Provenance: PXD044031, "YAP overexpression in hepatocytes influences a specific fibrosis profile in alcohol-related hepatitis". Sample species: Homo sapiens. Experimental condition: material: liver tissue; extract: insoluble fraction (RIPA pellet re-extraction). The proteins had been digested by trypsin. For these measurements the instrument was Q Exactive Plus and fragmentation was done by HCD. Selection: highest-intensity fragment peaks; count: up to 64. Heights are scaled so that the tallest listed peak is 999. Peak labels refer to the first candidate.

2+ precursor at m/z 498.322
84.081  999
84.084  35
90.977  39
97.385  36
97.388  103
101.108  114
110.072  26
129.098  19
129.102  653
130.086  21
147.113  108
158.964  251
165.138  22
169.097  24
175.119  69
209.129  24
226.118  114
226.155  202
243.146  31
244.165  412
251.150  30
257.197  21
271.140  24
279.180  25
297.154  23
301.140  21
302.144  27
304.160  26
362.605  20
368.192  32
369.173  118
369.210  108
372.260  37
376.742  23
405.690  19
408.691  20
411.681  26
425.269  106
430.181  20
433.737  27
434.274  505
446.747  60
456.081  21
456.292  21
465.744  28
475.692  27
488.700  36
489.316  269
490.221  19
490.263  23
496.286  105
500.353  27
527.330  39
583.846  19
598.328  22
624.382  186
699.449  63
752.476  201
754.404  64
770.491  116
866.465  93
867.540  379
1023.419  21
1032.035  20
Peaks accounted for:
mz,ion
84.081,immonium K-NH3
101.108,a1
129.102,y1-H2O
130.086,y1-NH3
147.113,y1
169.097,int(PA)
209.129,b2-NH3
226.118,int(PAG)
226.155,b2
244.165,y2
257.197,int(KK)
271.140,int(AGAA)
279.180,b3-H2O
297.154,int(PAGA)
368.192,int(PAGAA)
372.260,y3
376.742,b8 2+
425.269,b9 2+
434.274,y9 2+
489.316,p-H2O 2+
496.286,b6
500.353,y4
624.382,b7
699.449,y7
752.476,b8
770.491,y8
867.540,y9
Assignment: KPAGAAKKPK, probability 99%
Cleavages seen: 7 of 9
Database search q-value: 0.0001